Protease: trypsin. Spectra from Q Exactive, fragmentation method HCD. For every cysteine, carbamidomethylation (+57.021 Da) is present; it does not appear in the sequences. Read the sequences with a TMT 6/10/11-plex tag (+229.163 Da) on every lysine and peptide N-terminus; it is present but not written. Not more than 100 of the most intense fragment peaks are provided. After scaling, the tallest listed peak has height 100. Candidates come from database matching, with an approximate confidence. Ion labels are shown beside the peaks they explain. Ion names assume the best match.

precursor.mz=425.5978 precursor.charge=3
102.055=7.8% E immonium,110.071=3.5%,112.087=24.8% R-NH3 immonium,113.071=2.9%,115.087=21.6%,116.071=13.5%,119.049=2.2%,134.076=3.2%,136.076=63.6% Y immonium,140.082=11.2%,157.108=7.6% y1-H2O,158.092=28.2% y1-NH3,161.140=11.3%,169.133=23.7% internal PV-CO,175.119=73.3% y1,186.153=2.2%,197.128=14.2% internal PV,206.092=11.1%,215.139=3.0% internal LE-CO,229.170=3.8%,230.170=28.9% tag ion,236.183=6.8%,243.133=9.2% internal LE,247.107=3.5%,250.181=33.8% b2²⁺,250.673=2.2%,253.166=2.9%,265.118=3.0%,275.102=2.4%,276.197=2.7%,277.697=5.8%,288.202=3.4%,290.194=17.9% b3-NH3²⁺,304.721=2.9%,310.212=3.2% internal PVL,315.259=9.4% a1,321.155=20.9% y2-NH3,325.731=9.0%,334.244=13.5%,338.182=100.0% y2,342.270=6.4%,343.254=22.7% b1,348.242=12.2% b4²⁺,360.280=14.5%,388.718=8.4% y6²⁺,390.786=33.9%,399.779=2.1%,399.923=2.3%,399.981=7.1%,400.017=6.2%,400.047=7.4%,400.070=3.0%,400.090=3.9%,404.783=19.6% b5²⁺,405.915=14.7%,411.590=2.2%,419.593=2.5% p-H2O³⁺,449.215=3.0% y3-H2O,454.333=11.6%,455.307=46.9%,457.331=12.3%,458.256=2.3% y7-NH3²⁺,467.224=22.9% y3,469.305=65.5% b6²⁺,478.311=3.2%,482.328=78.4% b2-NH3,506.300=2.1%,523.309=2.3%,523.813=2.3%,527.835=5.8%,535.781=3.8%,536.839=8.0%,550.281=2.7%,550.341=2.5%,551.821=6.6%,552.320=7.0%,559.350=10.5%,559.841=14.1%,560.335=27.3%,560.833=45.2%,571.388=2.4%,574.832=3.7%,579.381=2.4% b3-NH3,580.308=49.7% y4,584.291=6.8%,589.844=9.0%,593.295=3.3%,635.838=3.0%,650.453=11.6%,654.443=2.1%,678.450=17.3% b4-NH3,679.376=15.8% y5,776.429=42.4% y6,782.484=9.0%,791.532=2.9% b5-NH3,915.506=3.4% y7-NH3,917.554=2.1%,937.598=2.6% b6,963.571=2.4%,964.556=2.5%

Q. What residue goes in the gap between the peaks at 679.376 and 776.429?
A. Observed 97.053, residue mass 97.053, matched to proline (P).

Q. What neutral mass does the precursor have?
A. First m/z − 1.00728, then × 3: 1273.772 Da.

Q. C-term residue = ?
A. Arginine, written R.

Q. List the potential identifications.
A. IRPVLEYR (secure)